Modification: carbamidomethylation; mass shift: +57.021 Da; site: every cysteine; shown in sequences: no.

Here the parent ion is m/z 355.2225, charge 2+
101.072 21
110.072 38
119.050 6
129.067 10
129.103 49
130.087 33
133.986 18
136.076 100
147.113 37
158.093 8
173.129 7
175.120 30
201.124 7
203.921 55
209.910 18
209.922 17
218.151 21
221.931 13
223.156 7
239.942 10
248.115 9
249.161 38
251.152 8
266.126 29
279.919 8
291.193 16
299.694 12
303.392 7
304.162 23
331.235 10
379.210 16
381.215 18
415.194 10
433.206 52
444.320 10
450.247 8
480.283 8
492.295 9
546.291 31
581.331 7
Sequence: GAHILAK
Certainty: confident, 99%
Other contenders: none in contention
Modified residues: none
Molecular formula: C32H56N10O8
Error: +3.1 ppm
Intensity explained: 38%
Bonds covered: 5 of 6
Measured neutral mass: 708.430 Da
Ions assigned:
147.113: y1
218.151: y2
331.235: y3
444.320: y4
291.193: y5(2+)
129.067: b2
266.126: b3
379.210: b4
492.295: b5
129.103: y1-18
130.087: y1-17
201.124: y2-17
248.115: b3-18
101.072: a2
110.072: imm(H)

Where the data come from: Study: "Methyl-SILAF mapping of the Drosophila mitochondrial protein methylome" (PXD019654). The analysed material came from Drosophila melanogaster. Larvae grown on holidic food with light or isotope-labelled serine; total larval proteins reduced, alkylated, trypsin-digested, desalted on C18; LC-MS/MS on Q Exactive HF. enzyme=trypsin. The experiment used HCD for fragmentation.